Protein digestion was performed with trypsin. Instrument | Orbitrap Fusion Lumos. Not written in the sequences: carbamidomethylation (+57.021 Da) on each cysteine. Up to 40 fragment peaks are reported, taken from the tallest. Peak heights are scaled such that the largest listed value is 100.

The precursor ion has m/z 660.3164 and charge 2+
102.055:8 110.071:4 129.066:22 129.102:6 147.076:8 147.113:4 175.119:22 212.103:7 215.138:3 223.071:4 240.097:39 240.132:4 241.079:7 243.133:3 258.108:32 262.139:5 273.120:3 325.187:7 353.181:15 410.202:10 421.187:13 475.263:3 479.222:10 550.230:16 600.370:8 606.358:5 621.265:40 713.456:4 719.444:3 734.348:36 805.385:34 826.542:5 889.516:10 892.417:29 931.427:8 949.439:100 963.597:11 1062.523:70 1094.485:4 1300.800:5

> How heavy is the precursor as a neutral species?
That works out to 1318.618 Da: (m/z − 1.00728) × 2.

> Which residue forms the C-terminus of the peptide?
The residue is arginine (R).

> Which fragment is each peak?
y1+ +R at 175.119; y3+ +MD at 421.187; y4+ +E at 550.230; y5+ +A at 621.265; y6+ +L at 734.348; y7+ +A at 805.385; y8+ +S at 892.417; y9+ +G at 949.439; y10+ +L at 1062.523; b2+ +EQ at 258.108; y2-NH3+ at 273.120; y9-H2O+ at 931.427; b2-H2O+ at 240.097; b2-NH3+ at 241.079; b3-H2O+ at 353.181; b4-H2O+ at 410.202; a1+ at 102.055

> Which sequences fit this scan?
EQLGSALAEMDR
Conf.: confident, 99%
Not ruled out: nothing close

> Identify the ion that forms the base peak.
The ion y9+ gives the peak at m/z 949.439; it corresponds to the last 9 residues (GSALAEMDR), charge 1+.